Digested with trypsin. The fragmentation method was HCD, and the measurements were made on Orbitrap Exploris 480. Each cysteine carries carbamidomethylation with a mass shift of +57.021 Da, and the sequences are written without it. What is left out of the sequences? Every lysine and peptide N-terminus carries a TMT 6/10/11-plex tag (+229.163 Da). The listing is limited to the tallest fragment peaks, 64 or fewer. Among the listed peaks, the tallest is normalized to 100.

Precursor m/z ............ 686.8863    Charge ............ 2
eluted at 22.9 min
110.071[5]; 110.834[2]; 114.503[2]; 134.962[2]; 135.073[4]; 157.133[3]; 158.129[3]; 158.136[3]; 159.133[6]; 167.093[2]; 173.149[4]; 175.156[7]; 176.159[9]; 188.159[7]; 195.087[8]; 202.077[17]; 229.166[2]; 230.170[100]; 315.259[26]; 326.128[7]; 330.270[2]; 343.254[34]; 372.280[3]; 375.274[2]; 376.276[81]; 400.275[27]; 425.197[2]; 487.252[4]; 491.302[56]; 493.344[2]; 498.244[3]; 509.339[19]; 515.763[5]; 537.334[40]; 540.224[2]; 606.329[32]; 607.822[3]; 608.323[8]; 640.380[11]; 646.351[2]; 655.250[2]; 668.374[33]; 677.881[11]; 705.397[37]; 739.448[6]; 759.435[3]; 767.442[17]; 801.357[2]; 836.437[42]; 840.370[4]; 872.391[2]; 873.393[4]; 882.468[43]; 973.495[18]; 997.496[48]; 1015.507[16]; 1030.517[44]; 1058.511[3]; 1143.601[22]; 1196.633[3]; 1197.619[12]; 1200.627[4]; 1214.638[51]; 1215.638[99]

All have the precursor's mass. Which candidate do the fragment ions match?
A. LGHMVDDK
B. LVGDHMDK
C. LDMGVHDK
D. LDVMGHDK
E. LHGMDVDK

Best fit: A
Count the b and y ions that match: 16 for A, 7 for B, 8 for C, 7 for D and 11 for E.

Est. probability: 0.99
Ion assignments: 110.071 imm(H) | 167.093 internal GH-CO | 195.087 internal GH | 230.170 tag ion | 315.259 a1 | 326.128 internal GHM | 343.254 b1 | 372.280 a2 | 376.276 y1 | 400.275 b2 | 425.197 internal GHMV | 487.252 y6^2+ | 491.302 y2 | 509.339 a3 | 515.763 y7^2+ | 537.334 b3 | 606.329 y3 | 640.380 a4 | 668.374 b4 | 677.881 precursor-H2O^2+ | 705.397 y4 | 739.448 a5 | 767.442 b5 | 836.437 y5 | 882.468 b6 | 973.495 y6 | 997.496 b7 | 1030.517 y7